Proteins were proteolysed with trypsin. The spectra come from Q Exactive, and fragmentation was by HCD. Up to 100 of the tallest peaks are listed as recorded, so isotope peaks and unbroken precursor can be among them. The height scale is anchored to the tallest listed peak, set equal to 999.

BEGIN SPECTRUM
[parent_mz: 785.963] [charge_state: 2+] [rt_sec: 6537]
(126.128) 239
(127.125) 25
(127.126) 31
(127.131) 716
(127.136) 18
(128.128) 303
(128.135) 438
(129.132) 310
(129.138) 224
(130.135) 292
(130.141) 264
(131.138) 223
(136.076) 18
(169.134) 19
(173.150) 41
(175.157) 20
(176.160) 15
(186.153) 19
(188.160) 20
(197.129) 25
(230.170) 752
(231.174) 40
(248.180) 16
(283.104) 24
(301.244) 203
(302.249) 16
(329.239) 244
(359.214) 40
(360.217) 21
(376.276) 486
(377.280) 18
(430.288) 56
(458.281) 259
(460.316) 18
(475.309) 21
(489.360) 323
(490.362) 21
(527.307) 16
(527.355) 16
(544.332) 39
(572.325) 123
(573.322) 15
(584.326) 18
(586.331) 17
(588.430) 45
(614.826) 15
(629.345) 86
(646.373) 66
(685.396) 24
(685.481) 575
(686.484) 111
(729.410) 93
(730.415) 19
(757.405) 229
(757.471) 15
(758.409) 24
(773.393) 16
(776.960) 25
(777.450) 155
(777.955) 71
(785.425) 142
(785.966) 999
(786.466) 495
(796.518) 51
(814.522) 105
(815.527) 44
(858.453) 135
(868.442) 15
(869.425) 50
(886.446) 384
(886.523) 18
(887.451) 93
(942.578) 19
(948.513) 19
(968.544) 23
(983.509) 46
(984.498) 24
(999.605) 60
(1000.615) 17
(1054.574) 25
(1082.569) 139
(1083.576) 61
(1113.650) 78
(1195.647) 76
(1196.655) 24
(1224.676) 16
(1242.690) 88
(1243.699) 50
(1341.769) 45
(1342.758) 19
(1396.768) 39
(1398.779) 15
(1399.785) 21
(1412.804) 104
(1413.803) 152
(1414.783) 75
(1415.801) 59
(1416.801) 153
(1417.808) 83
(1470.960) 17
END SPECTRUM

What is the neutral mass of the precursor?
The expression (m/z − 1.00728) × 2 evaluates to 1569.911 Da.

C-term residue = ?
K = lysine.

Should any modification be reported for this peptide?
Yes. The peptide carries the following: a TMT 6/10/11-plex tag on the N-terminus and a TMT 6/10/11-plex tag on K10.

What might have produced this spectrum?
1. (+229.16)-VENGQEPVIK(+229.16), high

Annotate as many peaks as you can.
  126.128 tag reporter
  127.125 tag reporter
  127.126 tag reporter
  127.131 tag reporter
  127.136 tag reporter
  128.128 tag reporter
  128.135 tag reporter
  129.132 tag reporter
  129.138 tag reporter
  130.135 tag reporter
  130.141 tag reporter
  131.138 tag reporter
  169.134 int PV-CO
  197.129 int PV
  230.170 cleaved tag
  231.174 cleaved tag 13C
  301.244 a1
  302.249 a1 13C
  329.239 b1
  376.276 y1
  377.280 y1 13C
  430.288 a2
  458.281 b2
  489.360 y2
  490.362 y2 13C
  544.332 a3
  572.325 b3
  573.322 b3 13C
  588.430 y3
  629.345 b4
  685.481 y4
  686.484 y4 13C
  729.410 a5
  730.415 a5 13C
  757.405 b5
  758.409 b5 13C
  776.960 parent-H2O²⁺
  777.450 parent-NH3²⁺
  777.955 parent-NH3²⁺ 13C
  785.966 parent²⁺
  786.466 parent²⁺ 13C
  796.518 y5-H2O
  814.522 y5
  815.527 y5 13C
  858.453 a6
  868.442 b6-H2O
  869.425 b6-NH3
  886.446 b6
  887.451 b6 13C
  942.578 y6
  983.509 b7
  999.605 y7
  1000.615 y7 13C
  1054.574 a8
  1082.569 b8
  1083.576 b8 13C
  1113.650 y8
  1195.647 b9
  1196.655 b9 13C
  1224.676 y9-H2O
  1242.690 y9
  1243.699 y9 13C

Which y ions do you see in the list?
y1, y2, y3, y4, y5, y6, y7, y8 and y9.

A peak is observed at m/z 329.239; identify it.
Ion b1 is the peak at m/z 329.239: the first residue (V), charge 1+.

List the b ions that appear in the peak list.
b1, b2, b3, b4, b5, b6, b7, b8 and b9.